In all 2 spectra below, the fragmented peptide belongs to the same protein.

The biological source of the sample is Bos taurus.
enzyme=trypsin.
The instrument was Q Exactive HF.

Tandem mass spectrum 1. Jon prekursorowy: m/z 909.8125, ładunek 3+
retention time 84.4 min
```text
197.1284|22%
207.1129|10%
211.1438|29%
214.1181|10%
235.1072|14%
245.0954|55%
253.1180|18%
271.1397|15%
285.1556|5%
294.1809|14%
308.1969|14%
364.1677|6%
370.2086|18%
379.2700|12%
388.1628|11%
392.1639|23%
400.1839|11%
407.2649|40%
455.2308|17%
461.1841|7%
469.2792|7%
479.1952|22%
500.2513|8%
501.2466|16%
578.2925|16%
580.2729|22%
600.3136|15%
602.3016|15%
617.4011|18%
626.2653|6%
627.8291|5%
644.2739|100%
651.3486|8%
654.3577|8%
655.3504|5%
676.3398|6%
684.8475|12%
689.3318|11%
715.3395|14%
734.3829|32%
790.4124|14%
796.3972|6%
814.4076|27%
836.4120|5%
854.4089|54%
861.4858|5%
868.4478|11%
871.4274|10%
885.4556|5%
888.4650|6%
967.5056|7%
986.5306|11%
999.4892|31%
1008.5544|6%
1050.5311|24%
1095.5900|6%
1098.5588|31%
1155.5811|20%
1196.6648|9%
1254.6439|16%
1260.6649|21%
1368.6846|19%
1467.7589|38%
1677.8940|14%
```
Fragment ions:
197.1284,int. VP
211.1438,int. PI
214.1181,int. VN
235.1072,y2-H2O
245.0954,int. PM(ox)
253.1180,y2
271.1397,int. GVN
285.1556,int. VGQ
294.1809,int. PVP
308.1969,int. PIP
370.2086,int. VGVN
388.1628,b3
392.1639,int. PM(ox)F
400.1839,y3
407.2649,int. VPIP
455.2308,int. PLPM(ox)
479.1952,int. PM(ox)FS
500.2513,b9++
501.2466,b4
578.2925,b11++
580.2729,y5-CH4SO
600.3136,b5
602.3016,int. PLPM(ox)F
617.4011,int. PIPVPL
626.2653,y5-H2O
627.8291,b12++
644.2739,y5
651.3486,int. PVPLPM(ox)
676.3398,b13-NH3++
684.8475,b13++
689.3318,int. PLPM(ox)FS
715.3395,b6
734.3829,b14++
790.4124,y7-CH4SO
796.3972,b7-H2O
814.4076,b7
854.4089,y7
871.4274,b8
986.5306,y9-CH4SO
999.4892,b9
1050.5311,y9
1098.5588,b10
1155.5811,b11
1196.6648,y11-CH4SO
1254.6439,b12
1260.6649,y11
1368.6846,b13
1467.7589,b14
1677.8940,b16
Rank 1: YSHLVDVGQVGVNVPIPVPLPM(ox)FSF
Conf.: fairly high, 95%
Other possibilities: none in contention

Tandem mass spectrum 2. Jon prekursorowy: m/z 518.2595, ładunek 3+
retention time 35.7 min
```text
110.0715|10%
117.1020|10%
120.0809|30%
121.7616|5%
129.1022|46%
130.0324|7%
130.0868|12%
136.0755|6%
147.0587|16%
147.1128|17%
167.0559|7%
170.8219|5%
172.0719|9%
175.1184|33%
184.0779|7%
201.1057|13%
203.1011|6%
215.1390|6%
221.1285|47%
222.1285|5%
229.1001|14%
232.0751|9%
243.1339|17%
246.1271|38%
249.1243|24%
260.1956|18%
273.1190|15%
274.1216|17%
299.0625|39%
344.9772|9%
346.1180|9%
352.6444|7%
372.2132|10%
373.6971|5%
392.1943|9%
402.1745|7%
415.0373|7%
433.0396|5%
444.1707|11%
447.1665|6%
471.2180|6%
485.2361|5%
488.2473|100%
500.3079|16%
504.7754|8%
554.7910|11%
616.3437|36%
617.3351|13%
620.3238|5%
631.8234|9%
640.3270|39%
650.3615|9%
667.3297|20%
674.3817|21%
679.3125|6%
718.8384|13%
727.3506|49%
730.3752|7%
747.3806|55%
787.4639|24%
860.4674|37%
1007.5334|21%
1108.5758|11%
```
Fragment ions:
120.0809,imm. F
172.0719,int. GN
175.1184,y1
221.1285,int. TF-CO
232.0751,int. C(pam)G
246.1271,a2
249.1243,int. TF
273.1190,int. GNT
274.1216,b2
346.1180,int. C(pam)GN
447.1665,int. C(pam)GNT
471.2180,y4-NH3
485.2361,y12+++
488.2473,y4
554.7910,y9++
616.3437,y5
631.8234,y11-NH3++
640.3270,y11++
718.8384,y12-NH3++
727.3506,y12++
747.3806,y6
860.4674,y7
1007.5334,y8
1108.5758,y9
Rank 1: VC(pam)GNTFLMKPSER
Conf.: high, 99%
Other possibilities: none in contention

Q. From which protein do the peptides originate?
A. Methylmalonate-semialdehyde/malonate-semialdehyde dehydrogenase [acylating], mitochondrial (ALDH6A1, Q07536).

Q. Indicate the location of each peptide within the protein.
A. VCGNTFLMKPSER (203-215), YSHLVDVGQVGVNVPIPVPLPMFSF (462-486).

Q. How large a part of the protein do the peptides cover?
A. Covered: 38 of 537 residues = 7%.